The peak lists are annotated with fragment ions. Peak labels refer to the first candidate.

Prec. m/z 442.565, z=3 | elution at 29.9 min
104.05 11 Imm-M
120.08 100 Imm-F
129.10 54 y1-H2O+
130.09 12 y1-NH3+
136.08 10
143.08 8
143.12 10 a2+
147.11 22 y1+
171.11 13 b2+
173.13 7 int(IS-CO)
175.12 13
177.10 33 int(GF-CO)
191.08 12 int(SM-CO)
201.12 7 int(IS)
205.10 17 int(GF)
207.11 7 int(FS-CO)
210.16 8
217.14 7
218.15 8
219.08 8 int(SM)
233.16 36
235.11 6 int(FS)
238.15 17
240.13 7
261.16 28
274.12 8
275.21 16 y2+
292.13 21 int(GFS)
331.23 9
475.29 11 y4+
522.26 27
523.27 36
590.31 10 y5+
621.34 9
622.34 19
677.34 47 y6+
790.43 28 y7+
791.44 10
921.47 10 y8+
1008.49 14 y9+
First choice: IGFSMISDAEKK
Match confidence: high
PTMs: none | Chemical formula: C58H96N14O19S | Explained intensity: 64% | Cleavages seen: 9 of 11 | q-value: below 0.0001 | Precursor neutral mass: 1324.673 Da

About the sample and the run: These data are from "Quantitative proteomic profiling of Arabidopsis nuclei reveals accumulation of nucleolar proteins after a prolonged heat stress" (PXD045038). Source organism: Arabidopsis thaliana. The study asks how heat stress changes the nuclear proteome of Arabidopsis seedlings. Nuclei were isolated from 15-day-old Col-0 seedlings at 22 °C, after 37 °C for 4 h or 24 h, and after 24 h recovery at 22 °C, with three biological replicates each, and analysed by label-free quantification. The digestion used trypsin. Tandem mass spectra were obtained on Q Exactive Plus.